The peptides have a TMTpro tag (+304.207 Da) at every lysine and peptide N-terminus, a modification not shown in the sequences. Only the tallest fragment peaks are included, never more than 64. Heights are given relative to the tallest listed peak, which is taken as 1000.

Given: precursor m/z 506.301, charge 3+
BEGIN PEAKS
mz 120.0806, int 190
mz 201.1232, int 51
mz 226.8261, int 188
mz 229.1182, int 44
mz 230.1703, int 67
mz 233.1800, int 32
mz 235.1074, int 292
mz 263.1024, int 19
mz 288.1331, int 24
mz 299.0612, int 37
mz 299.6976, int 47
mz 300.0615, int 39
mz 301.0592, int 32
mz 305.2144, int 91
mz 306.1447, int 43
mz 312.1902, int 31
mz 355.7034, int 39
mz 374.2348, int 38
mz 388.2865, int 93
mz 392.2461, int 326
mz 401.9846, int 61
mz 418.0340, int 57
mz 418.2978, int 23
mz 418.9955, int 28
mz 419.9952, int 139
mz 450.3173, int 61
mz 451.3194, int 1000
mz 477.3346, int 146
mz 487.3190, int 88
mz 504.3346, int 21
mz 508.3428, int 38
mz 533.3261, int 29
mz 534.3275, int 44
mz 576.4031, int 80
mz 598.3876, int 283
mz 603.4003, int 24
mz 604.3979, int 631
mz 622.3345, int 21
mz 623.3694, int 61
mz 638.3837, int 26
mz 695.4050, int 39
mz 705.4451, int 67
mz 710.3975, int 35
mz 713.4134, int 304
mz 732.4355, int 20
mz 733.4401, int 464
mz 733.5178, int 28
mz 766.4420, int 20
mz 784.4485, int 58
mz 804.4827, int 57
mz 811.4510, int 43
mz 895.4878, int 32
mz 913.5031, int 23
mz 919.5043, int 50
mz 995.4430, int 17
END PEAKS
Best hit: SIVEAN(+0.98)FK [near certain]
Calculated monoisotopic mass: 1515.8794 Da; Explained intensity: 75%; Bond coverage: 6 of 7; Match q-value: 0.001; Protein's organism: Bdellovibrio bacteriovorus; Observed mass: 1515.881 Da; Order not shown by the fragments: I2-V3
Matched peaks: 451.3194 = y1 +K, 598.3876 = y2 +F, 299.6976 = y2^2, 713.4134 = y3 +N(+0.98), 784.4485 = y4 +A, 392.2461 = b1 +S, 604.3979 = b3 +IV, 733.4401 = b4 +E, 804.4827 = b5 +A, 919.5043 = b6 +N(+0.98), 695.4050 = y3-18, 766.4420 = y4-18, 895.4878 = y5-18, 487.3190 = b2-18, 477.3346 = a2, 576.4031 = a3, 705.4451 = a4, 201.1232 = internal VE-28, 229.1182 = internal VE, 235.1074 = internal N(+0.98)F-28, 263.1024 = internal N(+0.98)F, 120.0806 = imm(F), 305.2144 = tag ion

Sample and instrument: The peptides result from digestion with trypsin. Acquisition was done on Orbitrap Fusion Lumos.